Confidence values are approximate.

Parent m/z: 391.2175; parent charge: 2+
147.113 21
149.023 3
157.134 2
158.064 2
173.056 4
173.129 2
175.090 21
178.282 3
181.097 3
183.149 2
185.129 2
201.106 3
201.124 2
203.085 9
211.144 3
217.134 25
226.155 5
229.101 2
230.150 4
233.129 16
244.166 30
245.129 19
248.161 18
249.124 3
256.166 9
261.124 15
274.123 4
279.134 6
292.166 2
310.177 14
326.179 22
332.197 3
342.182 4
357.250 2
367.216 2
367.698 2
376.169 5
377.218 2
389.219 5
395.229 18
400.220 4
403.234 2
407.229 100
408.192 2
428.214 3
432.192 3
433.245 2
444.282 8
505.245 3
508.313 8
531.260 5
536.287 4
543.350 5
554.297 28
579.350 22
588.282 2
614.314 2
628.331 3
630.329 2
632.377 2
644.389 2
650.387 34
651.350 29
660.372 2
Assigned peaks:
147.113,y1 +K
248.161,y2 +T
395.229,y3 +F
508.313,y4 +L
579.350,y5 +A
650.387,y6 +A
203.085,b2 +MA
274.123,b3 +A
230.150,y2-H2O
377.218,y3-H2O
632.377,y6-H2O
175.090,a2
256.166,internal-AAL
332.197,internal-ALF
403.234,internal-AALF
433.245,internal-ALFT
Ranked matches:
1. MAALFTK (very high)
Modified residues: none; Theoretical neutral mass: 780.4204 Da; Mass error: +0.1 ppm; Cleavages seen: 6 of 6; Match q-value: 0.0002
Probable second peptide in the scan: VKGDVDISLPK (3+), giving y2 244.166, y3 357.250, b4 400.220, y4 444.282, b6 614.314

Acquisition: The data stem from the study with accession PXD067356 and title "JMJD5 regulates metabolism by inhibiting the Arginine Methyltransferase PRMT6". The study's record names Homo sapiens and Mus musculus. Recorded for this sample: genotype: JMJD5 catalytically dead mutant. Protein digestion was performed with trypsin. The spectra come from Orbitrap Fusion Lumos, and fragmentation was by HCD.